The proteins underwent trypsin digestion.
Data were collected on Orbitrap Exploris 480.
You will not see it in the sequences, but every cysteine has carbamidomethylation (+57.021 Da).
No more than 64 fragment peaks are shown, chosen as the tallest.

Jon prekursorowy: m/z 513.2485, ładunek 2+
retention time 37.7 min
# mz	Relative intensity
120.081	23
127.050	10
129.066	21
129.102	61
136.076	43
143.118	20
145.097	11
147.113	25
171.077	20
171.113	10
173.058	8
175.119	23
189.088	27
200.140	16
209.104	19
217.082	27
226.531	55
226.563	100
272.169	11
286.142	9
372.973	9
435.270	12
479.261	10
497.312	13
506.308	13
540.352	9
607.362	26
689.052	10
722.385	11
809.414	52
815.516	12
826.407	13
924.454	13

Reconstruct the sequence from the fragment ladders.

The precursor is at m/z 513.2485, its charge is 2+, and its neutral mass is 1024.482 Da.

Reading from the C-terminal end, the y series starts at water plus a proton (19.018):
y1 175.119: +156.101 = R
y3 435.270: +260.151 = perhaps F + L/I (order unknown)
y4 506.308: +71.038 = A
y5 607.362: +101.054 = T
y6 722.385: +115.023 = D
y7 809.414: +87.029 = S
y8 924.454: +115.040 = D
Between the last y ion and the whole peptide (MH+): 101.04 = T

Sequence with mass gaps: TDSDTA[260.151]R.

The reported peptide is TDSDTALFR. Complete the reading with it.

260.151: LF, 260.152 by calculation
The whole peptide comes to 1024.483 Da, against 1024.482 measured.

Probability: 0.99
Peak assignments: 175.119 (y1), 435.270 (y3), 506.308 (y4), 607.362 (y5), 722.385 (y6), 809.414 (y7), 924.454 (y8), 217.082 (b2), 189.088 (a2), 120.081 (F immonium)